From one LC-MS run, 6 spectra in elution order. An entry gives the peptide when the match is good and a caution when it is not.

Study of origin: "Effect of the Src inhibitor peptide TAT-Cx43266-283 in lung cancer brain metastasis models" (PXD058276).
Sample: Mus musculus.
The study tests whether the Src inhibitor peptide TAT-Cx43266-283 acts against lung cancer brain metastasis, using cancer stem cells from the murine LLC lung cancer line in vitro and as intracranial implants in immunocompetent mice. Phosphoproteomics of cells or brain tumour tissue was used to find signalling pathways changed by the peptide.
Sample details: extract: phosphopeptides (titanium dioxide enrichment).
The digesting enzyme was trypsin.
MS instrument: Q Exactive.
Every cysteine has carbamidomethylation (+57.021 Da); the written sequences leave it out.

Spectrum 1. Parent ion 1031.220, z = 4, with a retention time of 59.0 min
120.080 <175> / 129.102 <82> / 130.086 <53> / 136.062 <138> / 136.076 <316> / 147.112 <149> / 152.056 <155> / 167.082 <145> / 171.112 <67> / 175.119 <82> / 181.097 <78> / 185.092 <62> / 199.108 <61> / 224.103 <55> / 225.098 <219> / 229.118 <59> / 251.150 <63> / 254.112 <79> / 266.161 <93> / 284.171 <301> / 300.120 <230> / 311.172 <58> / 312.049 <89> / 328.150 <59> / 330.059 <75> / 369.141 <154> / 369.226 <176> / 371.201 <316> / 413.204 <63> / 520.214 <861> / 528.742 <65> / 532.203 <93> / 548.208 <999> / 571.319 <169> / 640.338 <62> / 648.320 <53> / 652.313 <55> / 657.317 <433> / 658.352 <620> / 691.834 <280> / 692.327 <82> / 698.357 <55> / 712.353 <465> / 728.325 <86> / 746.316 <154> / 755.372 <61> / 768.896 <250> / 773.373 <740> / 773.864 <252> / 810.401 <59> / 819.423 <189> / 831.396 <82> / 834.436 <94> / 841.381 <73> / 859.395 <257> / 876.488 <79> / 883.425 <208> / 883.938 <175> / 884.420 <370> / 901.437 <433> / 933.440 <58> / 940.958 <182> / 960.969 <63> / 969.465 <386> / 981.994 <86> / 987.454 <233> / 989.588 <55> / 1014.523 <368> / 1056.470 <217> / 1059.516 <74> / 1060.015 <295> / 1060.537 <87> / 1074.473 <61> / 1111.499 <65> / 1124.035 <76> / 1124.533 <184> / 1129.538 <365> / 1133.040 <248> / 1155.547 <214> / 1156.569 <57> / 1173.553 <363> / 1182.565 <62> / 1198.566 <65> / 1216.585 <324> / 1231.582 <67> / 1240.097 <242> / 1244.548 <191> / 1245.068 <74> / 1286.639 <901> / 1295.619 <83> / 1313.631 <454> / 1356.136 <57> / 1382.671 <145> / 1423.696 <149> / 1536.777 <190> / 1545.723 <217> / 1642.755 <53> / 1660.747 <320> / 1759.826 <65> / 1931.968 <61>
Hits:
#1 (-17.03)-QSPDHPTLGASVLHITENGPTEVDYS(+79.97)PSDIQDSSLSHK [99%]
Modified residues: cyclisation to pyroglutamate on the N-terminus and phosphorylation on S26
Chemical formula: C173H266N47O68P
Observed mass: 4120.851 Da
Order not shown by the fragments: Q1-H5, P6-T7, G9-A10, P20-E22, Y25-S26, S34-L35
What each peak is: y1-18 = 129.10, y1-17 = 130.09, Y immonium = 136.08, y1 = 147.11, int(SP-18) = 167.08, int(LG) = 171.11, int(PT-18) = 181.10, int(SP) = 185.09, int(PT) = 199.11, int(SH) = 225.10, int(EV) = 229.12, int(LH) = 251.15, y2-18 = 266.16, y2 = 284.17, int(SPD) = 300.12, int(PTE) = 328.15, y3 = 371.20, int(PSDI) = 413.20, a5 = 520.21, b11-18^2 = 528.74, b5 = 548.21, y5 = 571.32, y6-18 = 640.34, y12-18^2 = 648.32, y12^2 = 657.32, y6 = 658.35, y13-98^2 = 691.83, b14^2 = 712.35, b7 = 746.32, y7-18 = 755.37, b15^2 = 768.90, y7 = 773.37, b16-18^2 = 810.40, b16^2 = 819.42, a8 = 831.40, b8-18 = 841.38, b8 = 859.40, y8-18 = 883.43, b17^2 = 883.94, y8-17 = 884.42, y8 = 901.44, b18^2 = 940.96, b19-17^2 = 960.97, b19^2 = 969.47, b10 = 987.45, y9 = 1014.52, b11-18 = 1056.47, b21-18^2 = 1059.52, b21-17^2 = 1060.02, b11 = 1074.47, b22-18^2 = 1124.04, b22-17^2 = 1124.53, y10 = 1129.54, b22^2 = 1133.04, b12-18 = 1155.55, b12 = 1173.55, b23^2 = 1182.57, y11-18 = 1198.57, y11 = 1216.59, b24-17^2 = 1231.58, b24^2 = 1240.10, y23-98^2 = 1244.55, b13 = 1286.64, y12-18 = 1295.62, y12 = 1313.63, b26-98^2 = 1356.14, y13-98 = 1382.67, b14 = 1423.70, b15 = 1536.78, y14-98 = 1545.72, y15-98 = 1660.75, y16-98 = 1759.83

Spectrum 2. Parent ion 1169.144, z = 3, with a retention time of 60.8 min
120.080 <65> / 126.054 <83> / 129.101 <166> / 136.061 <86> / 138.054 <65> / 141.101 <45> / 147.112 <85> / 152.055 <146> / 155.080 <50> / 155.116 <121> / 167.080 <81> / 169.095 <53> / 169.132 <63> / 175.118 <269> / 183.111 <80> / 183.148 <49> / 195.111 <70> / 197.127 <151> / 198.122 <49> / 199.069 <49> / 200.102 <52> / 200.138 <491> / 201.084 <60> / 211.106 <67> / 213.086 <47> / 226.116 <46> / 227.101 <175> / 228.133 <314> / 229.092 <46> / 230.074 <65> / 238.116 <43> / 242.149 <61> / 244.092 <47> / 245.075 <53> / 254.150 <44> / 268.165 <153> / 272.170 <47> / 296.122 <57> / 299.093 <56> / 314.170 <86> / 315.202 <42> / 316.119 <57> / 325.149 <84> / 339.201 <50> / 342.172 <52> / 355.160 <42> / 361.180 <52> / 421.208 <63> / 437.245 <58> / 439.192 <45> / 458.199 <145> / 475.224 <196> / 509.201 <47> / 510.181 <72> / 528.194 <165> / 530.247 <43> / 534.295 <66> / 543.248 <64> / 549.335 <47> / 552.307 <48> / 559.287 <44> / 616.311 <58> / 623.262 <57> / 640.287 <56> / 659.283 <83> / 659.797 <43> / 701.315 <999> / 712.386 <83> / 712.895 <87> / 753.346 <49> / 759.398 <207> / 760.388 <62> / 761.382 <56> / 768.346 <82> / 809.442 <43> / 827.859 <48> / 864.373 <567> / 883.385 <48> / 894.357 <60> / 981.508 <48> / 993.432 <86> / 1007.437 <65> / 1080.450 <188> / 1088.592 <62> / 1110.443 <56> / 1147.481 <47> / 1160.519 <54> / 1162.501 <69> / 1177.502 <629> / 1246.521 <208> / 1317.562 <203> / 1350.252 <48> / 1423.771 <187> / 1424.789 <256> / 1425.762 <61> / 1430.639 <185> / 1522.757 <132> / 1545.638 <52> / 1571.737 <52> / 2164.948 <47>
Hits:
#1 NLNNSNLFS(+79.97)PVNHDSEDLAS(+79.97)PSEYPENGER [95%]
Modified residues: phosphorylation on S9 and phosphorylation on S20
Chemical formula: C140H211N41O61P2
Observed mass: 3504.410 Da
Order not shown by the fragments: N1-L2, N4-S5, N6-S20, P25-E26, G28-E29
What each peak is: F immonium = 120.08, int(PV-28) = 169.13, y1 = 175.12, int(PV) = 197.13, a2 = 200.14, b2-17 = 211.11, int(PE) = 227.10, b2 = 228.13, int(NN) = 229.09, y4^2 = 238.12, int(EN) = 244.09, int(ED) = 245.08, b3-17 = 325.15, b3 = 342.17, y3 = 361.18, b4-17 = 439.19, y4-17 = 458.20, y4 = 475.22, b5 = 543.25, y12-98^2 = 659.28, y6 = 701.32, b7-17 = 753.35, y7 = 864.37, y8 = 993.43, y9 = 1080.45, y21-98^2 = 1162.50, y10 = 1177.50, y11-98 = 1246.52, y12-98 = 1317.56, y13-98 = 1430.64

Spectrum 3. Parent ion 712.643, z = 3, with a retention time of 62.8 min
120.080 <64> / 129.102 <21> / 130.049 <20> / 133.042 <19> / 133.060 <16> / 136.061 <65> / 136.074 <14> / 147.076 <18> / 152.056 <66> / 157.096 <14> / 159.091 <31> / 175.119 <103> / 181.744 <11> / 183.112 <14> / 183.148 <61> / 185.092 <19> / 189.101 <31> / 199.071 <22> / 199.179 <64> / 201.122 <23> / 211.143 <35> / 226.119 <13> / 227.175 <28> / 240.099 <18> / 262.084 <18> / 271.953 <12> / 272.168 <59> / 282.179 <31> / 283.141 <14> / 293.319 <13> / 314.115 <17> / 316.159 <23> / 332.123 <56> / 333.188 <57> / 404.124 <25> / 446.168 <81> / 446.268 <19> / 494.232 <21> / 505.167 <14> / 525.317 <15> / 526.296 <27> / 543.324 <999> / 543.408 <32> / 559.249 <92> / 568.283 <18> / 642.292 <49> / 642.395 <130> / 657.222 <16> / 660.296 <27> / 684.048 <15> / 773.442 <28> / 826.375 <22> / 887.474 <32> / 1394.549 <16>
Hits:
#1 S(+79.97)FDNLTTTCENMVPLASR [98%]
Modified residues: phosphorylation on S1
Chemical formula: C85H139N24O34PS2
Observed mass: 2134.907 Da
Order not shown by the fragments: S1-L5, T6-E10, A16-S17
What each peak is: F immonium = 120.08, C(cam) immonium = 133.04, y1 = 175.12, int(PL-28) = 183.15, int(PL) = 211.14, int(TC) = 262.08, y5^2 = 272.17, int(PLA) = 282.18, y3-17 = 316.16, b3-98 = 332.12, y3 = 333.19, int(CEN) = 404.12, b4-98 = 446.17, y4 = 446.27, int(TCEN) = 505.17, y5-18 = 525.32, y5-17 = 526.30, y5 = 543.32, b5-98 = 559.25, y6 = 642.40, b5 = 657.22, b6-98 = 660.30, y7 = 773.44, y8 = 887.47

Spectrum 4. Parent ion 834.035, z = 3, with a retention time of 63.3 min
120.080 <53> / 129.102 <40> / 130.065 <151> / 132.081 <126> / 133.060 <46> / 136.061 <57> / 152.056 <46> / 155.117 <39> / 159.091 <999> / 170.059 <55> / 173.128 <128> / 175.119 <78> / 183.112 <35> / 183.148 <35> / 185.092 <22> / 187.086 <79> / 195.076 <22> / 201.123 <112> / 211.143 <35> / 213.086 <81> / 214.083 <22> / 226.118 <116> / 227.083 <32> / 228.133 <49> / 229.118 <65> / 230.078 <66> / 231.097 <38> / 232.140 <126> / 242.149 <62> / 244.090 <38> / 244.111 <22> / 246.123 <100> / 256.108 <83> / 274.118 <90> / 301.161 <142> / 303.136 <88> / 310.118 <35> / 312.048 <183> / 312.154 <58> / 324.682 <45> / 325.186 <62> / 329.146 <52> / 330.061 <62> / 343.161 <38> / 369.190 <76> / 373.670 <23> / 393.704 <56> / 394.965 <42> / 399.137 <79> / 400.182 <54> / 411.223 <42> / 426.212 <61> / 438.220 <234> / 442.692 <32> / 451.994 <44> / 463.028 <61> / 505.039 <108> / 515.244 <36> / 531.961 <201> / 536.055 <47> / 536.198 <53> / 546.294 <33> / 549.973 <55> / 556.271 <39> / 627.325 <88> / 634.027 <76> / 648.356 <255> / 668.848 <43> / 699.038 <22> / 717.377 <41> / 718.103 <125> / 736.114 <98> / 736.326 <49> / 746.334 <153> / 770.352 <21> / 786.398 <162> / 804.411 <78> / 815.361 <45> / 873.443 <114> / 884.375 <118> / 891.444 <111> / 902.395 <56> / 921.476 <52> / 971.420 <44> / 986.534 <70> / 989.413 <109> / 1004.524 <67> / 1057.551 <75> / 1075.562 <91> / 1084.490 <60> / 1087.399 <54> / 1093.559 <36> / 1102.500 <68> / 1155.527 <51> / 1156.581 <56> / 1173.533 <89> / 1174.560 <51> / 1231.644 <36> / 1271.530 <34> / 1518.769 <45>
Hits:
#1 LSWGTENLDNVALSSS(+79.97)PIHS(+79.97)GR [98%]
Modified residues: phosphorylation on S16 and phosphorylation on S20
Chemical formula: C100H160N30O41P2
Observed mass: 2499.083 Da
Order not shown by the fragments: L1-S2, W3-V11, A12-L13, S14-S16, P17-I18
What each peak is: W immonium = 159.09, a2 = 173.13, y1 = 175.12, b2-18 = 183.11, b2 = 201.12, y2 = 232.14, y3-98 = 301.16, y6-98^2 = 324.68, int(DNV) = 329.15, int(NLD) = 343.16, b3-18 = 369.19, y6^2 = 373.67, y3 = 399.14, int(DNVA) = 400.18, b4-18 = 426.21, y4-98 = 438.22, y4 = 536.20, y6-98 = 648.36, y6 = 746.33, b7-18 = 770.35, y7-98 = 815.36, y8-98 = 902.40, y9-98 = 989.41, y9 = 1087.40, y10-98 = 1102.50, y11-98 = 1173.53, y11 = 1271.53

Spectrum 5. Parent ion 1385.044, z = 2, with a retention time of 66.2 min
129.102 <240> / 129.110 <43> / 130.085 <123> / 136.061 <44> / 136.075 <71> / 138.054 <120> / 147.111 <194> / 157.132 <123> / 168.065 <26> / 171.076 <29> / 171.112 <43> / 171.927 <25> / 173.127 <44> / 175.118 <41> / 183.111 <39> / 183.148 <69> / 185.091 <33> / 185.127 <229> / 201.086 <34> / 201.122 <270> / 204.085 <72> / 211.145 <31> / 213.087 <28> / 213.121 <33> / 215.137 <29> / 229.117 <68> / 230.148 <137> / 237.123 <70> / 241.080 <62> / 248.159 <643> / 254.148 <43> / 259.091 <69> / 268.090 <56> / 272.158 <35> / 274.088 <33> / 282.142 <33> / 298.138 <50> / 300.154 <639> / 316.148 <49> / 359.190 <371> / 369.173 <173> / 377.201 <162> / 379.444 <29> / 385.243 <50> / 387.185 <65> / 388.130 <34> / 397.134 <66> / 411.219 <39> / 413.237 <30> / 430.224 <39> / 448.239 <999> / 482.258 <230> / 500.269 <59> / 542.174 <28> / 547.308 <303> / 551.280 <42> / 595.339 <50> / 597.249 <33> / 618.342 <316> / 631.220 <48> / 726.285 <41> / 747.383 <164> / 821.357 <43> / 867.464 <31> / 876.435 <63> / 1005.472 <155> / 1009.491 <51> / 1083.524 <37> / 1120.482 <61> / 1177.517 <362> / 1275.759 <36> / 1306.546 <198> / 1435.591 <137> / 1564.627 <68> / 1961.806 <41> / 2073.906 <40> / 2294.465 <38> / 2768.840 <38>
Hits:
#1 ALDISLS(+79.97)S(+79.97)EEEEEGDEEEAVAETK [90%]
#2 ALDIS(+79.97)LSS(+79.97)EEEEEGDEEEAVAETK [5%]
#3 ALDIS(+79.97)LS(+79.97)SEEEEEGDEEEAVAETK [5%]
Modified residues: phosphorylation on S7 and phosphorylation on S8
Chemical formula: C106H171N25O57P2
Observed mass: 2768.073 Da
Order not shown by the fragments: A1-L2, L6-E10
What each peak is under the best match: y1-18 = 129.10, y1-17 = 130.09, y1 = 147.11, a2 = 157.13, int(AV) = 171.11, int(IS-28) = 173.13, int(IS-18) = 183.11, b2 = 185.13, int(EA) = 201.09, int(IS) = 201.12, int(LD) = 229.12, y2-18 = 230.15, int(EE-18) = 241.08, y2 = 248.16, int(EE) = 259.09, a3 = 272.16, b3-18 = 282.14, int(DIS-18) = 298.14, b3 = 300.15, int(DIS) = 316.15, y3-18 = 359.19, y3 = 377.20, a4 = 385.24, int(EEE) = 388.13, b4 = 413.24, y4-18 = 430.22, y4 = 448.24, b5-18 = 482.26, b5 = 500.27, y5 = 547.31, b6-18 = 595.34, y6 = 618.34, y7 = 747.38, y8 = 876.44, y9 = 1005.47, y10 = 1120.48, y11 = 1177.52, y12 = 1306.55, y13 = 1435.59, y14 = 1564.63

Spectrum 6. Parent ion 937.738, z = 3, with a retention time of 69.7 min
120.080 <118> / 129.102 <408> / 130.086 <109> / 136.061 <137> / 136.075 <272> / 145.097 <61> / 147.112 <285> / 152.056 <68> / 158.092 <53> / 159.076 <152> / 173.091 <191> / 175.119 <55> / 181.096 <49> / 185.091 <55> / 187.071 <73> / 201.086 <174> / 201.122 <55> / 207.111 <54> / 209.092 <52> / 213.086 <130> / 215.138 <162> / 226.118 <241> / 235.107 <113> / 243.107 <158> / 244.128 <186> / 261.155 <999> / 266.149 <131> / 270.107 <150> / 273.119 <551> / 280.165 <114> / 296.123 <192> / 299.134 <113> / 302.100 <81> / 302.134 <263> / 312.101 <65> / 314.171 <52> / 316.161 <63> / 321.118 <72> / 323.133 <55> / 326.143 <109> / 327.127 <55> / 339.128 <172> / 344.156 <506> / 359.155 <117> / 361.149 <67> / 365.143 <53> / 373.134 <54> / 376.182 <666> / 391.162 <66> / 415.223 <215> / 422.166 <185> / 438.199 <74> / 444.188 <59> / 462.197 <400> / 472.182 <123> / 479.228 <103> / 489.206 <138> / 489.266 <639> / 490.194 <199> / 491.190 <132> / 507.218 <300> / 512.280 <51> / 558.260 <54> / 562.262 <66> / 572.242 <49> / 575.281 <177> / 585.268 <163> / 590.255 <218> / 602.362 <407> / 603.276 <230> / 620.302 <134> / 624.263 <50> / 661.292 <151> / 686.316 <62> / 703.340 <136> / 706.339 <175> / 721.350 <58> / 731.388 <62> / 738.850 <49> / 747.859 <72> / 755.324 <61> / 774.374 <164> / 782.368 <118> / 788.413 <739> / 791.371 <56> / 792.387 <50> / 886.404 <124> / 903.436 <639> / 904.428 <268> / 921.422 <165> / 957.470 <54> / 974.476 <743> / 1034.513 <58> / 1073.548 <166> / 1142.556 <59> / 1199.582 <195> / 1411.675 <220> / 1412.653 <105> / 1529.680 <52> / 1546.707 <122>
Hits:
#1 TGNAYLTAELST(+79.97)PDGS(+79.97)VADGEILDNK [55%]
#2 TGNAYLTAELS(+79.97)TPDGS(+79.97)VADGEILDNK [45%]
Observed mass: 2810.192 Da
What each peak is under the best match: y1-18 = 129.10, y1-17 = 130.09, Y immonium = 136.08, int(TA-28) = 145.10, y1 = 147.11, b2 = 159.08, int(TA) = 173.09, int(PD-28) = 185.09, int(AD) = 187.07, int(AE) = 201.09, int(LS) = 201.12, int(AY-28) = 207.11, int(PD) = 213.09, int(LT) = 215.14, int(AY) = 235.11, int(GNA) = 243.11, y2-17 = 244.13, y2 = 261.16, int(PDG) = 270.11, b3 = 273.12, int(DGE) = 302.10, int(TAE) = 302.13, int(AEL) = 314.17, a4 = 316.16, b4-18 = 326.14, b4-17 = 327.13, b4 = 344.16, y3-17 = 359.16, int(ADGE) = 373.13, y3 = 376.18, y9-17^2 = 479.23, b5-18 = 489.21, y4 = 489.27, b5-17 = 490.19, b5 = 507.22, b6-17 = 603.28, b6 = 620.30, b7-18 = 703.34, y14-98^2 = 706.34, b7 = 721.35, y6 = 731.39, y14^2 = 755.32, b8-18 = 774.37, y7 = 788.41, b8 = 792.39, y8 = 903.44, b9 = 921.42, y9 = 974.48, b10 = 1034.51, y10 = 1073.55, y11-98 = 1142.56, y12-98 = 1199.58, y14-98 = 1411.68